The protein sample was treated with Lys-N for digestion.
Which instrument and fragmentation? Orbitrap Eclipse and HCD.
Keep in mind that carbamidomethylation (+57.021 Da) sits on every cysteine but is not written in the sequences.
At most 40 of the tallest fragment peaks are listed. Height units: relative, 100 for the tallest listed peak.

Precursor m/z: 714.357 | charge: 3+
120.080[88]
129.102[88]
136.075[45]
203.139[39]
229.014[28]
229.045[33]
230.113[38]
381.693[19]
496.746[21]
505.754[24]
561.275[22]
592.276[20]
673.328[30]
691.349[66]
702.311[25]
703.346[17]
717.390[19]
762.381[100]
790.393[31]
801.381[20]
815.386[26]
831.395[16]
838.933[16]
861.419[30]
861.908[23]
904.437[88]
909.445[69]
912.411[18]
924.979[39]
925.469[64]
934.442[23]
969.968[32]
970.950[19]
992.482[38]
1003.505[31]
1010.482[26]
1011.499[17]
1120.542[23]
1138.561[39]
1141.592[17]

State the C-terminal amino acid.
The residue is alanine (A).

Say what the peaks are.
m/z 120.080: imm(F)
m/z 203.139: y2
m/z 230.113: TQ internal
m/z 381.693: b7^2+
m/z 496.746: b9-H2O^2+
m/z 505.754: b9^2+
m/z 561.275: b10-NH3^2+
m/z 592.276: b5
m/z 673.328: b6-H2O
m/z 691.349: b6
m/z 762.381: b7
m/z 790.393: y8
m/z 904.437: y9
m/z 909.445: b8
m/z 934.442: b17^2+
m/z 969.968: b18^2+
m/z 992.482: b9-H2O
m/z 1003.505: y10
m/z 1010.482: b9
m/z 1120.542: b10-H2O
m/z 1138.561: b10

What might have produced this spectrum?
KTCTTVAFTQVNSEDKGALA
Estimated confidence: confident

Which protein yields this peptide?
Large ribosomal subunit protein eL8 (RPL7A, P62424), residues 197 to 216.